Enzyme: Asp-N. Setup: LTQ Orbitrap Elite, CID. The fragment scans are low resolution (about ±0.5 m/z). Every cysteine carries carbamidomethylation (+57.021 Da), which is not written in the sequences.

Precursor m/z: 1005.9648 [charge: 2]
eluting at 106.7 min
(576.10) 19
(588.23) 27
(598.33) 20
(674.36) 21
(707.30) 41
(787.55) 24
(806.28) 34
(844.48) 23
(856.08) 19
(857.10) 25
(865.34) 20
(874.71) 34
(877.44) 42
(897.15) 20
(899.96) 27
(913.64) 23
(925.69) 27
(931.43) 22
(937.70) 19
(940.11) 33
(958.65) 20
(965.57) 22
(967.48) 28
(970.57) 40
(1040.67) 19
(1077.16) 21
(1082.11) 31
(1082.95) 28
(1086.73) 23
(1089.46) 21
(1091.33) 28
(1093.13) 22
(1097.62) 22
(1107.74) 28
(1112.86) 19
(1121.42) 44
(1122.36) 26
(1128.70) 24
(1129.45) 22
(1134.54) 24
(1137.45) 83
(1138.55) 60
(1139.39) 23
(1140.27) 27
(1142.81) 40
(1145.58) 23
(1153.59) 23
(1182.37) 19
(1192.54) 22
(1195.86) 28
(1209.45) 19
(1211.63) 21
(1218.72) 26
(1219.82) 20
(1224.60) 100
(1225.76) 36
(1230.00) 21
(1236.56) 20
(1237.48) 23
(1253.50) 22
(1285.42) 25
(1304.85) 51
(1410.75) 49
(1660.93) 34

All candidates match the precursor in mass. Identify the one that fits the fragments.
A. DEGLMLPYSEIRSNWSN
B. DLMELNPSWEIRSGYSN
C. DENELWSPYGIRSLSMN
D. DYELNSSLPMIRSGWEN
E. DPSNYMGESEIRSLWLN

The answer is C.

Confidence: confident
Assignments:
- y6, 707.30
- y8, 877.44
- y9, 1040.67
- y10, 1137.45
- y11, 1224.60
- y12, 1410.75
- b6, 787.55
- b9, 1134.54
- b11, 1304.85
- b14, 1660.93
- b16(2+), 940.11
- b15(2+) or b7, 874.71
- y10 isotope, 1138.55
- y11 isotope, 1225.76